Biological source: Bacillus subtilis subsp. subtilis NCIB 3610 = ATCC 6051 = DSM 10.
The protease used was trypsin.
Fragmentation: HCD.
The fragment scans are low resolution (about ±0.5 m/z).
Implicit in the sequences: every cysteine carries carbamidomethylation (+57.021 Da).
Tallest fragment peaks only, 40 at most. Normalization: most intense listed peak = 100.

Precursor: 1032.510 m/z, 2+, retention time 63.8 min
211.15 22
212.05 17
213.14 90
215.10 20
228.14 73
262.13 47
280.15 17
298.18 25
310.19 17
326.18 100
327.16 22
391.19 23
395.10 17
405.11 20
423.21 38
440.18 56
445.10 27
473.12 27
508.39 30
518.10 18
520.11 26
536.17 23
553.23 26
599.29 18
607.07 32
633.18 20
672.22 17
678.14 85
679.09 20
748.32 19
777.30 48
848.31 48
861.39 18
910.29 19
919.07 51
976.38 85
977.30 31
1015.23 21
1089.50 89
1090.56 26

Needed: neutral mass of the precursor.
2063.005 Da, found by subtracting 1.00728 from the m/z and multiplying the difference by 2.

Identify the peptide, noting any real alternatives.
#1 INPDIFGSMIQAVASEESR, probability 0.99

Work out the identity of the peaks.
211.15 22 b2-NH3
212.05 17 ?
213.14 90 ?
215.10 20 ?
228.14 73 b2
262.13 47 y2
280.15 17 ?
298.18 25 ?
310.19 17 ?
326.18 100 ?
327.16 22 ?
391.19 23 y3
395.10 17 ?
405.11 20 ?
423.21 38 b4-NH3
440.18 56 b4
445.10 27 ?
473.12 27 ?
508.39 30 ?
518.10 18 ?
520.11 26 y4
536.17 23 b5-NH3
553.23 26 b5
599.29 18 ?
607.07 32 y5
633.18 20 ?
672.22 17 a6
678.14 85 y6
679.09 20 y6 iso1
748.32 19 ?
777.30 48 y7
848.31 48 y8
861.39 18 y16-H2O++
910.29 19 ?
919.07 51 y17++
976.38 85 y9
977.30 31 y9 iso1
1015.23 21 ?
1089.50 89 y10
1090.56 26 y10 iso1